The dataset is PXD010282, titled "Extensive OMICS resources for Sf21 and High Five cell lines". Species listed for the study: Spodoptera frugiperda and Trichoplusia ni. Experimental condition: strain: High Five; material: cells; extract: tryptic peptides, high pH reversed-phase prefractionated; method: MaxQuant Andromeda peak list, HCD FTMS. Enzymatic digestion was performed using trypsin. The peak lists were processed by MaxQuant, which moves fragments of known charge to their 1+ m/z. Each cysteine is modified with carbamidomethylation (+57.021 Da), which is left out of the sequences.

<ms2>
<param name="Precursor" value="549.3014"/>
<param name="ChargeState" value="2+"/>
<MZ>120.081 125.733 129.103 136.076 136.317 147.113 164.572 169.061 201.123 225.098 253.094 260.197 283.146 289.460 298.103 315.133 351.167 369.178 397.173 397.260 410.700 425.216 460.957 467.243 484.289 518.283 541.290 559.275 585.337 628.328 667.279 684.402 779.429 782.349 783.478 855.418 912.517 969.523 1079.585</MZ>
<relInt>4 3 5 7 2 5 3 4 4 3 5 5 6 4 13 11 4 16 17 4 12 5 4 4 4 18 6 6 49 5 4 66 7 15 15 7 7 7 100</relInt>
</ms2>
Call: QGEVVTSHLK
Confidence: confident
Next best: none
Modified residues: none
Elemental formula: C47H80N14O16
Intensity explained: 52%
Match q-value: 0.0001
Species: Trichoplusia ni
Observed mass: 1096.588 Da
Annotated peaks:
y1+ +K: 147.113
y2+ +L: 260.197
y3+ +H: 397.260
y4+ +S: 484.289
y5+ +T: 585.337
y6+ +V: 684.402
y7+ +V: 783.478
y8+ +E: 912.517
y9+ +G: 969.523
b3+ +QGE: 315.133
y1-H2O+: 129.103
b2-NH3+: 169.061
b3-NH3+: 298.103
b4-NH3+: 397.173
b8-H2O++: 410.700
b9-H2O++: 467.243
int VT: 201.123
int SH: 225.098
int VTSH: 425.216